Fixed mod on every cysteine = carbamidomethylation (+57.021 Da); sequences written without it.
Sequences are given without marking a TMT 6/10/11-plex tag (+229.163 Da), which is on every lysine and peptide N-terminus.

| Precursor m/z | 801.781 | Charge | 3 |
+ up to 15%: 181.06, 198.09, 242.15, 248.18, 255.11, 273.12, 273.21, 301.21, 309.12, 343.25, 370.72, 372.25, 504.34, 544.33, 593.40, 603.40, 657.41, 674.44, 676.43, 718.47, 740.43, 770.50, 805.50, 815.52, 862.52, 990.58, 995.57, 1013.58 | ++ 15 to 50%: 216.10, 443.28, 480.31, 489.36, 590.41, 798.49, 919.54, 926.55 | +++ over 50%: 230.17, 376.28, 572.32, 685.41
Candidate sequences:
* AAAELLQSQGSQAGGSQTLK (high)
Formula: C96[13C]8H177N27[15N]2O35 | Bonds covered: 16 of 19 | Taxon: Mus musculus | Neutral mass: 2402.321 Da | Order not shown by the fragments: Q9-Q12
Ions assigned:
internal-QS-H2O	198.09
internal-QS	216.10
tag ion	230.17
internal-LQ	242.15
internal-SQG-H2O	255.11
internal-SQG	273.12
a1	273.21
b1	301.21
b2	372.25
y1	376.28
b3	443.28
y2	489.36
a4	544.33
b4	572.32
y3	590.41
a5	657.41
b5	685.41
y4	718.47
a6	770.50
b6	798.49
y5	805.50
y6	862.52
y7	919.54
b7	926.55
y8	990.58
b8-H2O	995.57
b8	1013.58

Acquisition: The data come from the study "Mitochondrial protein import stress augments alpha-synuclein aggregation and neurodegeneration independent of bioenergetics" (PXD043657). The sample was prepared from Mus musculus. Triton X-100 insoluble spinal cord fraction, EasyPep trypsin/Lys-C digestion, TMT labelling, pooled, high-pH reversed-phase fractionation into 8 fractions, 135 min nanoLC gradient, Orbitrap Fusion Lumos, MS2 at 50k resolution. Recorded for this sample: material: spinal cord, Triton X-100 insoluble fraction; extract: 0.5% Triton X-100 insoluble fraction. The proteins underwent trypsin digestion. Mass spectrometer used: Orbitrap Fusion Lumos.